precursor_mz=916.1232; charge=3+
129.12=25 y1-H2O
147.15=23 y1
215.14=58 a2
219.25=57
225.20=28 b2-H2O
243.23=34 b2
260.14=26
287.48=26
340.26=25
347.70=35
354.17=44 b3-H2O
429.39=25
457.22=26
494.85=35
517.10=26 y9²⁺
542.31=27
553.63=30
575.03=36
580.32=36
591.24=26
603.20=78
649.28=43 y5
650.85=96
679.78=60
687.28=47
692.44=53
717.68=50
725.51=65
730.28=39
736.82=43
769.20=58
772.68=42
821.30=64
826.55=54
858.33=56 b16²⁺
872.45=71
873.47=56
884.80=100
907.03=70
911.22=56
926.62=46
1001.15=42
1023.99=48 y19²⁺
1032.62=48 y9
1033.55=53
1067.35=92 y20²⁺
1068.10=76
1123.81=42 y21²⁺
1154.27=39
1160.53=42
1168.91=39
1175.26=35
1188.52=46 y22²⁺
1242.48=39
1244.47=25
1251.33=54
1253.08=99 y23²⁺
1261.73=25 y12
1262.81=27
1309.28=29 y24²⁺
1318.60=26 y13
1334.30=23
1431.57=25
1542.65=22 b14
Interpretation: ELEEISERLEEAGGATAAQIEMNKK
Estimated confidence: 99%
Observed mass: 2745.348 Da

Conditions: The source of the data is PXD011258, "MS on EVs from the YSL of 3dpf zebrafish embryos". Species of origin: Danio rerio. The sample: material: extracellular vesicles. The digesting enzyme was trypsin. MS/MS on LTQ Orbitrap, fragmentation by HCD. Fragment masses are of low resolution, good to about 0.5 m/z.